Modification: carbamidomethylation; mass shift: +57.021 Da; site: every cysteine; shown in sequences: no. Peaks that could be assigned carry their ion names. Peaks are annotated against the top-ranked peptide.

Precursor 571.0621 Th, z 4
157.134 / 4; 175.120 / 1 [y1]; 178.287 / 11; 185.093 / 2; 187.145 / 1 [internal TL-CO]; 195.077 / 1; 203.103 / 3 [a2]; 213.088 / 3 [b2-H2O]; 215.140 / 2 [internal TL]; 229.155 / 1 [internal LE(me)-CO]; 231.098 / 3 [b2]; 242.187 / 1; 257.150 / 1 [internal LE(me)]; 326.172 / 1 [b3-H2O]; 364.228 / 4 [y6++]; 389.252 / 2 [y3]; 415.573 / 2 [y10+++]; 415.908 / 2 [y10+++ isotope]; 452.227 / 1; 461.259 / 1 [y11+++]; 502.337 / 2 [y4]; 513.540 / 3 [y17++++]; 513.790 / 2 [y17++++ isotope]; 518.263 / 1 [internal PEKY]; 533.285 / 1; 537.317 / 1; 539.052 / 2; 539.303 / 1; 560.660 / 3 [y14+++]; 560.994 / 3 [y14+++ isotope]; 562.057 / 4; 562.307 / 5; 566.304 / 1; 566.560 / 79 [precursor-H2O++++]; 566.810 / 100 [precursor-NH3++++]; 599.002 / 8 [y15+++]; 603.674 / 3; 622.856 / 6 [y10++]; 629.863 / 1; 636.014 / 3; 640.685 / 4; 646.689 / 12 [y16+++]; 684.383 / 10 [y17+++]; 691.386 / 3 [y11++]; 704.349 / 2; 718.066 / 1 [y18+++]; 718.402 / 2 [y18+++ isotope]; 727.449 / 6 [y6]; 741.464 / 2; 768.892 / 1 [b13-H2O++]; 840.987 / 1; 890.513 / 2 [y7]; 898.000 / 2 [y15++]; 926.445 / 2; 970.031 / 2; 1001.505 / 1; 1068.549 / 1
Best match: ETLE(me)DAVKHPEKYPQLTIR (85%) or none of these (15%)
Mods: methylation on E4 | Calculated monoisotopic mass: 2280.2114 Da | Share of listed intensity explained: 83% | Backbone bonds with an ion: 12 of 18 | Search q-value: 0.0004 | Source protein: Autonomous glycyl radical cofactor (grcA, P68067) | Protein's organism: Escherichia coli | Neutral mass: 2280.219 Da

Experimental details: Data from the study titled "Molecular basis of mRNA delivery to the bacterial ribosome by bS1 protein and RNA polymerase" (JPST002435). The biological material was derived from Escherichia coli. Sample conditions: fraction: peptide SEC fraction 8. Enzyme used for proteolysis: trypsin. Which instrument and fragmentation? Orbitrap Fusion Lumos and HCD.